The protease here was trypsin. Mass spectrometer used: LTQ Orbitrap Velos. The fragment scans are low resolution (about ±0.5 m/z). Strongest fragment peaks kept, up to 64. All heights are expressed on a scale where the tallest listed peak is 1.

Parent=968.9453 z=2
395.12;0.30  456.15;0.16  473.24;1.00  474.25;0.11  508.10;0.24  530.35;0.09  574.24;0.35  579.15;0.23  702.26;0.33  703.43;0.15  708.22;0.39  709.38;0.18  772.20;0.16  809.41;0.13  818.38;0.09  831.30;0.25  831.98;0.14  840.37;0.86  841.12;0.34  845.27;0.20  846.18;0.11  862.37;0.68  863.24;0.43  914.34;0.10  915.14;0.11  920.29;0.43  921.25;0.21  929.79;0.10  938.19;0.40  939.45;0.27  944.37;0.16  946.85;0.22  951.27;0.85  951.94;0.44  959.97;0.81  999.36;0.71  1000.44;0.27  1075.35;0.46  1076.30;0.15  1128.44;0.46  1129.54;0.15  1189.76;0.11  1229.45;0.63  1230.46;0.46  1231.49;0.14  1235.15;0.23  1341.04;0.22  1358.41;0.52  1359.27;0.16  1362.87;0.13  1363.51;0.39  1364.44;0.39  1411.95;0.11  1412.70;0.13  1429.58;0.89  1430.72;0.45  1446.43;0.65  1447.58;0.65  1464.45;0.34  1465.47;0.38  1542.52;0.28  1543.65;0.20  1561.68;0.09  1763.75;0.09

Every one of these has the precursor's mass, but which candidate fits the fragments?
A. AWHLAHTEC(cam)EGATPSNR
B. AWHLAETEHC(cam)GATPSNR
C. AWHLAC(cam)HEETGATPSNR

Which one? B, AWHLAETEHC(cam)GATPSNR.

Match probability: 99%
Marked peaks:
ion	m/z
y4	473.24
y13	1429.58
y15++	840.37
prec-H2O++	959.97
y9	999.36
y8	862.37
y11	1229.45
y12	1358.41
y10	1128.44
b9	1075.35
y11 13C	1230.46
y13 13C	1430.72
y8 13C	863.24
b12 13C	1364.44
b6	708.22
b12	1363.51
b13 13C	1465.47
y5	574.24
b13	1464.45
y7	702.26
b3	395.12
y14	1542.52
y9 13C	1000.44
y15-H2O++	831.30
b4	508.10
b5	579.15
y14 13C	1543.65
y8-NH3	845.27
b6 13C	709.38
y4-NH3	456.15
y12 13C	1359.27
b9 13C	1076.30
y7 13C	703.43
y10 13C	1129.54
b7	809.41
y4 13C	474.25
y8-NH3 13C	846.18
b14	1561.68